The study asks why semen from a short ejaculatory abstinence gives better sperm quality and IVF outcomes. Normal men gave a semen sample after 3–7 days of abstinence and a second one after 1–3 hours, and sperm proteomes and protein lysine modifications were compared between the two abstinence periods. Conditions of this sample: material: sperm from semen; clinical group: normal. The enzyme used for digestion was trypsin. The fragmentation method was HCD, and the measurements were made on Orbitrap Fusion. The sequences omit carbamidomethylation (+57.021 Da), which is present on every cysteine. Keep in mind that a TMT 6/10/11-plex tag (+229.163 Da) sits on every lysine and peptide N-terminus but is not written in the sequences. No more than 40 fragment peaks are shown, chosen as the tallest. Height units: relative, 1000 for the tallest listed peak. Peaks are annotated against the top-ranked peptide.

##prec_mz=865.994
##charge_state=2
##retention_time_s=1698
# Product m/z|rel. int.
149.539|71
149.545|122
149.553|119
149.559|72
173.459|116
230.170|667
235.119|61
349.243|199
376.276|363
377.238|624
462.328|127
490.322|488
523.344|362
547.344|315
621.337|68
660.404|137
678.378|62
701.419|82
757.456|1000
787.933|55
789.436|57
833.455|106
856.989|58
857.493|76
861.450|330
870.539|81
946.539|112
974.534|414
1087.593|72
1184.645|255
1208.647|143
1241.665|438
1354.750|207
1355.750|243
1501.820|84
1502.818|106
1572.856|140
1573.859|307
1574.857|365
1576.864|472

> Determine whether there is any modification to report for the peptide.
None.

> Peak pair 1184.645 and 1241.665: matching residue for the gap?
The separation is 57.020, consistent with glycine (G) at residue mass 57.021.

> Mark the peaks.
757.456 -> y4, 230.170 -> cleaved tag, 377.238 -> b1, 490.322 -> b2, 1241.665 -> y9, 974.534 -> b7, 376.276 -> y1, 523.344 -> y2, 861.450 -> b6, 547.344 -> b3, 1184.645 -> y8, 1355.750 -> y10 iso1, 1354.750 -> y10, 349.243 -> a1, 1208.647 -> b9, 660.404 -> y3, 462.328 -> a2, 946.539 -> a7, 833.455 -> a6, 701.419 -> b5, 870.539 -> y5, 857.493 -> p-H2O^2+ iso1, 1087.593 -> y7, 621.337 -> y9^2+, 235.119 -> internal-PH, 856.989 -> p-H2O^2+

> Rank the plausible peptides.
FIGPGCLPHFK
Reliability: 99%